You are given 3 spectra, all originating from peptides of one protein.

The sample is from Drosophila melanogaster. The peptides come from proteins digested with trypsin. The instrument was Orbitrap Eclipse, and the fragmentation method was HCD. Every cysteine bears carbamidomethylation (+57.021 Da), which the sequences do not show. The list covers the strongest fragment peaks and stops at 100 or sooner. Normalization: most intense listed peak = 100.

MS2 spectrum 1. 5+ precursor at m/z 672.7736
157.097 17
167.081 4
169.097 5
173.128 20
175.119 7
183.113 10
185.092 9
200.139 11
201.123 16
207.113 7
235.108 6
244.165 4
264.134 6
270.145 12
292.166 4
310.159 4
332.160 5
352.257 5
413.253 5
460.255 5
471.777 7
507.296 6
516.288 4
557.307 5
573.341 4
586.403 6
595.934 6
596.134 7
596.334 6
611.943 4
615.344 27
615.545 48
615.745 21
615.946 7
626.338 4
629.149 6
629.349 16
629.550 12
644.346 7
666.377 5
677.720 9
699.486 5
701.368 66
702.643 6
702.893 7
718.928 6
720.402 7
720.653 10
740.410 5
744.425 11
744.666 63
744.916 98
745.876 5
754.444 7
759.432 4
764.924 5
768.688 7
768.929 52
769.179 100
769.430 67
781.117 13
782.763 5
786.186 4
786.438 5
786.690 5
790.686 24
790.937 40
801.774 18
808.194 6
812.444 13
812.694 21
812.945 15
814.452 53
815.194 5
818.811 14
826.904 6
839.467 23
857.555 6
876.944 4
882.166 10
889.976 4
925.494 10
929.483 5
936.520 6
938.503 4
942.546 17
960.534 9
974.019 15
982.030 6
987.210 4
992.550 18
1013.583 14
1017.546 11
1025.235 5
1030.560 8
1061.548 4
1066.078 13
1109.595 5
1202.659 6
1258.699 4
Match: LSSPPAYKLGDSIATRLAYGTALAKIGQNNLR (99%)
Annotated peaks: 173.128 [a2]; 175.119 [y1]; 183.113 [b2-H2O]; 201.123 [b2]; 270.145 [b3-H2O]; 332.160 [int PAY]; 460.255 [int PAYK]; 471.777 [y8(2+)]; 507.296 [y9(2+)]; 516.288 [y4]; 557.307 [int PPAYK]; 573.341 [int PAYKL]; 615.344 [y29(5+)]; 615.545 [y29(5+)+i]; 615.745 [y29(5+)+2i]; 615.946 [y29(5+)+3i]; 644.346 [y5]; 677.720 [y19(3+)]; 701.368 [y6]; 744.425 [y21(3+)]; 782.763 [y22(3+)]; 786.438 [y15-H2O(2+)]; 801.774 [y23(3+)]; 814.452 [y7]; 839.467 [y24(3+)]; 882.166 [y25(3+)]; 936.520 [y26(3+)]; 942.546 [y8]; 992.550 [y28(3+)]; 1013.583 [y9]; 1258.699 [y24(2+)]

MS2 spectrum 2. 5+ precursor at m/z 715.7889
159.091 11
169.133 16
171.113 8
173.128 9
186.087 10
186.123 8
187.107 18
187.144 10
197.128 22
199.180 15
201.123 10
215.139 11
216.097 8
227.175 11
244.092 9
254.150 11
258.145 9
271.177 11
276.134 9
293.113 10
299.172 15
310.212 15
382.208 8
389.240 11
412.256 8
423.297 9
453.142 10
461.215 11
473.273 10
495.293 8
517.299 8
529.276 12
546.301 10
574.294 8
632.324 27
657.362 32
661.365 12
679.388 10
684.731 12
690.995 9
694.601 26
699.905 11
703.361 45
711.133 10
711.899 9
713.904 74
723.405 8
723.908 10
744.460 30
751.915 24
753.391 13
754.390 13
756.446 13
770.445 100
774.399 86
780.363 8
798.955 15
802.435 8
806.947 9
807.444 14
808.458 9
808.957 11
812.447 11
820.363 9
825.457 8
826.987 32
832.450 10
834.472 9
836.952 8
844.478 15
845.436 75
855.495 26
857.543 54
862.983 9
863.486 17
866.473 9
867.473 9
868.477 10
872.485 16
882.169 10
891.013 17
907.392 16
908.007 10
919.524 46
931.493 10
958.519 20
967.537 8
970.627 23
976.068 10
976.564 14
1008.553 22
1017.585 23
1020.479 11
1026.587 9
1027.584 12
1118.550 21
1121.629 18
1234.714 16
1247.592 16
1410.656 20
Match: GKVVRQKSSDEVLLIGAGITLYECLAAADQLEK (99%)
Annotated peaks: 171.113 [int IG]; 186.087 [int GAG]; 186.123 [b2]; 187.144 [int IT-CO]; 197.128 [int IT-H2O]; 199.180 [int LL-CO]; 215.139 [int IT]; 216.097 [int DQ-CO]; 227.175 [int LL]; 244.092 [int DQ]; 258.145 [y2-H2O]; 293.113 [int YE]; 299.172 [int IGAG]; 389.240 [y3]; 453.142 [int YEC]; 517.299 [y4]; 632.324 [y5]; 657.362 [b12(2+)]; 684.731 [b20(3+)]; 703.361 [y6]; 713.904 [b13(2+)]; 770.445 [b14(2+)]; 774.399 [y7]; 826.987 [b15(2+)]; 845.436 [y8]; 855.495 [b16(2+)]; 891.013 [b17(2+)]; 919.524 [b18(2+)]; 958.519 [y9]; 976.068 [b19(2+)]; 976.564 [b19(2+)+i]; 1017.585 [b20-H2O(2+)]; 1026.587 [b20(2+)]; 1118.550 [y10]; 1247.592 [y11]; 1410.656 [y12]

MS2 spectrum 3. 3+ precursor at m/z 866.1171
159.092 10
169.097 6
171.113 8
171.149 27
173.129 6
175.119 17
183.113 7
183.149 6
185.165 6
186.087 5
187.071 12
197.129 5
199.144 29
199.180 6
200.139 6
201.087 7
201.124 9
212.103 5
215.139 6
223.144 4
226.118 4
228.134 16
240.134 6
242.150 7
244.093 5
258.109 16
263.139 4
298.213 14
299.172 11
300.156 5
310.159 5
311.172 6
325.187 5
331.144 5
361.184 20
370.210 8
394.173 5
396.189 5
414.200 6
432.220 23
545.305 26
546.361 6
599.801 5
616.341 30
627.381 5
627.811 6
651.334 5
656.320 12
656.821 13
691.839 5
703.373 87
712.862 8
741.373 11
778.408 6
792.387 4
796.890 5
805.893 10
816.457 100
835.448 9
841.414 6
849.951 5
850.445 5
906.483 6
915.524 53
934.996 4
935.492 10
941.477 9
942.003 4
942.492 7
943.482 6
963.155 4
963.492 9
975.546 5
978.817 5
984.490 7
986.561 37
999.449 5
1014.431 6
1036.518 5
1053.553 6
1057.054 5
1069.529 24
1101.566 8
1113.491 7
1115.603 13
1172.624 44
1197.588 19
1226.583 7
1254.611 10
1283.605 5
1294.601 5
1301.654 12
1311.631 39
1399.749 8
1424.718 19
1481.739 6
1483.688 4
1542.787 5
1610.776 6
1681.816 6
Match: VVVVEDHYQQGGLGEAVLSALAGER (99%)
Annotated peaks: 171.113 [int GL]; 171.149 [a2]; 173.129 [int LS-CO]; 175.119 [y1]; 183.113 [int LS-H2O]; 186.087 [int QG]; 187.071 [int GE]; 199.144 [b2]; 201.087 [int EA]; 201.124 [int LS]; 228.134 [int GGL]; 242.150 [int LAG]; 258.109 [int GEA]; 298.213 [b3]; 300.156 [int LGE]; 361.184 [y3]; 432.220 [y4]; 545.305 [y5]; 616.341 [y6]; 627.811 [b11(2+)]; 656.320 [b12(2+)]; 656.821 [b12(2+)+i]; 703.373 [y7]; 712.862 [b13(2+)]; 741.373 [b14(2+)]; 778.408 [b7]; 796.890 [b15-H2O(2+)]; 805.893 [b15(2+)]; 816.457 [y8]; 841.414 [b16(2+)]; 915.524 [y9]; 941.477 [b8]; 986.561 [y10]; 1069.529 [b9]; 1115.603 [y11]; 1172.624 [y12]; 1197.588 [b10]; 1254.611 [b11]; 1294.601 [b12-NH3]; 1311.631 [b12]; 1399.749 [y15]; 1424.718 [b13]; 1481.739 [b14]; 1610.776 [b15]; 1681.816 [b16]

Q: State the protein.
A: transketolase (Tkt, Q9VHN7).

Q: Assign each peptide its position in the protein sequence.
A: LSSPPAYKLGDSIATRLAYGTALAKIGQNNLR (307-338), GKVVRQKSSDEVLLIGAGITLYECLAAADQLEK (496-528), VVVVEDHYQQGGLGEAVLSALAGER (560-584).

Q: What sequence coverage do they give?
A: That is 90 of 626 residues, so 14%.